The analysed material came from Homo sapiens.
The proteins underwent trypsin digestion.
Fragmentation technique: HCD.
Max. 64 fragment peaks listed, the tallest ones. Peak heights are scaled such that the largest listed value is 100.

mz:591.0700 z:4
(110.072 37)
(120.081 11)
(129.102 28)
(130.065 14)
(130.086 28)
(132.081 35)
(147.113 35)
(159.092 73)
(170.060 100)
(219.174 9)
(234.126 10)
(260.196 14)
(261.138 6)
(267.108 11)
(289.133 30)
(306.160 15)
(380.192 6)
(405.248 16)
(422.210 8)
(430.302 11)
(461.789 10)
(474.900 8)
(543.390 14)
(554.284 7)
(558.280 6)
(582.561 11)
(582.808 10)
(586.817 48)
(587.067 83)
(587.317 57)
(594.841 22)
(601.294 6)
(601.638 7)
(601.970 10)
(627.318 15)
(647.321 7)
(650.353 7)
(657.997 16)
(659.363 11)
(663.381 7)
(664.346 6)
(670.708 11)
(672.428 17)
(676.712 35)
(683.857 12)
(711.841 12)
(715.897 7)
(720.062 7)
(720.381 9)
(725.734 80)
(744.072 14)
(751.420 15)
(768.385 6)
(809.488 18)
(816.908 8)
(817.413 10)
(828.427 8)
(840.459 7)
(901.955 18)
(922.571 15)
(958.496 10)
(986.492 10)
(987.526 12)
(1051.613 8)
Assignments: 147.113 = y1, 260.196 = y2, 430.302 = y4, 543.390 = y5, 672.428 = y6, 809.488 = y7, 405.248 = y7++, 922.571 = y8, 461.789 = y8++, 1051.613 = y9, 594.841 = y10++, 659.363 = y11++, 715.897 = y12++, 751.420 = y13++, 676.712 = y17+++, 725.734 = y18+++, 129.102 = y1-H2O, 130.086 = y1-NH3, 650.353 = y11-H2O++, 601.294 = b4-H2O, 422.210 = b6-NH3++, 647.321 = b10-NH3++, 711.841 = b11-NH3++, 768.385 = b12-NH3++, 986.492 = b16-NH3++, 306.160 = a2, 586.817 = parent-NH3++++, 267.108 = internal-EH, 380.192 = internal-IEH, 110.072 = immonium H, 120.081 = immonium F, 159.092 = immonium W, 587.067 = parent-NH3++++ M+1, 587.317 = parent-NH3++++ M+2
Best match: WFERLQAIEHELHELGLLK
Match confidence: 0.90
Alternative assignments: n/a
Modified residues: none
Formula: C110H169N29O29
Bonds covered: 14 of 18
Protein's organism: Homo sapiens
Precursor neutral mass: 2360.251 Da